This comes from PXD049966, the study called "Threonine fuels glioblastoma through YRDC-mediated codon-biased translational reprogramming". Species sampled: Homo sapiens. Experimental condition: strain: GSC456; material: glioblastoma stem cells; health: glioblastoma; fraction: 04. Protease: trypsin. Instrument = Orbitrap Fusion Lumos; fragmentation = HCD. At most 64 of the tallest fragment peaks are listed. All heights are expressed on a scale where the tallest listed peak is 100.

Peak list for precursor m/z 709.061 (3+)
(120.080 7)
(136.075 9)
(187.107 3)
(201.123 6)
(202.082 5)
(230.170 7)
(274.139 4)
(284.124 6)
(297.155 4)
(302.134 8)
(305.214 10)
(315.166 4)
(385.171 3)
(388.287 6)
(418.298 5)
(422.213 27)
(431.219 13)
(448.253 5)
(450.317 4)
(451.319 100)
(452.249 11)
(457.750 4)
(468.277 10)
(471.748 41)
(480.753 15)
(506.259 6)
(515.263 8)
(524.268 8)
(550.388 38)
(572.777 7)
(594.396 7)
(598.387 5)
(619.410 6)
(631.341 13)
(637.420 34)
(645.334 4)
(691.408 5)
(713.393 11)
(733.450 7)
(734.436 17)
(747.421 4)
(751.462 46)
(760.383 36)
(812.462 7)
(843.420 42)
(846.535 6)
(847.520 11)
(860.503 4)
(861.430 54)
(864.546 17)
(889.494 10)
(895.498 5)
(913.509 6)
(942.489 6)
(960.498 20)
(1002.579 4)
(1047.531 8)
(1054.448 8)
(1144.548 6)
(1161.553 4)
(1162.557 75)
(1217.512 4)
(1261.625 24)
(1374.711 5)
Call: (+304.21)-YYETVSDVLNSVK(+304.21), firm, 99%
PTMs: a TMTpro tag on the N-terminus and a TMTpro tag on K13
Share of listed intensity explained: 70%
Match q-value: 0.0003
Protein match: Conserved oligomeric Golgi complex subunit 2 (COG2, Q14746)
Residues: 646-658
Precursor neutral mass: 2124.161 Da
Order not shown by the fragments: none
Identified fragments:
451.319 → y1
550.388 → y2
637.420 → y3
751.462 → y4
864.546 → y5
468.277 → b1
631.341 → b2
760.383 → b3
861.430 → b4
960.498 → b5
1047.531 → b6
1162.557 → b7
1261.625 → b8
1374.711 → b9
619.410 → y3-H2O
733.450 → y4-H2O
734.436 → y4-NH3
846.535 → y5-H2O
847.520 → y5-NH3
843.420 → b4-H2O
942.489 → b5-H2O
1144.548 → b7-H2O
187.107 → internal VS
201.123 → internal TV
202.082 → internal NS
284.124 → internal VSD-H2O
297.155 → internal LNS-H2O
302.134 → internal VSD
315.166 → internal LNS
136.075 → imm(Y)
305.214 → tag ion